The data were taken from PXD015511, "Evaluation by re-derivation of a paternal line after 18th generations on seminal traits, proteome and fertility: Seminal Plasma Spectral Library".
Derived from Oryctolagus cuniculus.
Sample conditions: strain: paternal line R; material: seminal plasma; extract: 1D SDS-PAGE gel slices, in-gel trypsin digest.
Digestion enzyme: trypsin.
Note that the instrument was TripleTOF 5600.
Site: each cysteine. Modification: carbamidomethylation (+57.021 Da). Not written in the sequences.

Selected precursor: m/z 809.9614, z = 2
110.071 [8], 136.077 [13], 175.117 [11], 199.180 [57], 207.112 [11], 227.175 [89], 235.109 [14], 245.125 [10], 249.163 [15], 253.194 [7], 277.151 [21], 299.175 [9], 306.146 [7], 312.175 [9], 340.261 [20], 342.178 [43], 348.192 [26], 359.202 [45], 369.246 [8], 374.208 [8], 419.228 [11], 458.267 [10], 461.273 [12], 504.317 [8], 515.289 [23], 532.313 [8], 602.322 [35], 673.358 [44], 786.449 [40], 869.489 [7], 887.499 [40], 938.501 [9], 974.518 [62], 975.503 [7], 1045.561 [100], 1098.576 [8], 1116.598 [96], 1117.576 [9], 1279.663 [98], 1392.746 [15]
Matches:
1) LLIYAASTLASGVPSR	99%
Matched intensity: 88%
Bond coverage: 13 of 15
Protein: Ig-like domain-containing protein (A0A5F9C369)
Residues: 69-84
Stretches of unproven order: P14-S15
Labelled peaks: 136.077 imm Y; 175.117 y1; 199.180 a2; 207.112 YA-CO internal; 227.175 b2; 235.109 YA internal; 245.125 y2-NH3; 306.146 YAA internal; 340.261 b3; 342.178 y3-NH3; 348.192 IYA internal; 359.202 y3; 419.228 IYAA internal; 458.267 y4; 461.273 LIYA internal; 515.289 y5; 602.322 y6; 673.358 y7; 786.449 y8; 869.489 y9-H2O; 887.499 y9; 974.518 y10; 1045.561 y11; 1098.576 y12-H2O; 1116.598 y12; 1279.663 y13; 1392.746 y14